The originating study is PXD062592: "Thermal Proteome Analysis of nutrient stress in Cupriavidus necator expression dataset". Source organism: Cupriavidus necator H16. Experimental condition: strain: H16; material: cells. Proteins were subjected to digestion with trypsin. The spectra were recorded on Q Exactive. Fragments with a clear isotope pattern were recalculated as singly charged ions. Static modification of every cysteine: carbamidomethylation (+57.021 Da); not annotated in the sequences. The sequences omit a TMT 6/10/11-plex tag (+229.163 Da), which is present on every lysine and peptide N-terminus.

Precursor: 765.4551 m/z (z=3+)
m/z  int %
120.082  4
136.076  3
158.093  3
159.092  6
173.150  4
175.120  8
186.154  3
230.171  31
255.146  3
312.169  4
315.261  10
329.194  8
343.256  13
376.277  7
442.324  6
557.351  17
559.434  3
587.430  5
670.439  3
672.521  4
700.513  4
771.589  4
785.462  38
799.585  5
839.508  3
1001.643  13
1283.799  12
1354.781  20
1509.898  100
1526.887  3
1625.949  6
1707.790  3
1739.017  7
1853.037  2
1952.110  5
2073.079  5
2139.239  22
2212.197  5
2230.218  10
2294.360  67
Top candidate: IVDIDPESKAVLVQGPR
Match confidence: near certain, 99%
Modifications: only the fixed ones; Calculated monoisotopic mass: 2293.3411 Da; Mass error: +1.0 ppm; Share of listed intensity explained: 71%; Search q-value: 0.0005; Protein match: DUF5666 domain-containing protein (H16_A0496, Q0KEC5); Location: 44-60
Peaks accounted for: y1+ 175.120; y3+ 329.194; y8+ 839.508; y10+ 1283.799; y12+ 1509.898; y15+ 1853.037; y16+ 1952.110; b1+ 343.256; b2+ 442.324; b3+ 557.351; b4+ 670.439; b5+ 785.462; b10+ 1526.887; b11+ 1625.949; y1-NH3+ 158.093; y2-NH3+ 255.146; y3-NH3+ 312.169; a1+ 315.261; precursor+ 2294.360; whole tag 230.171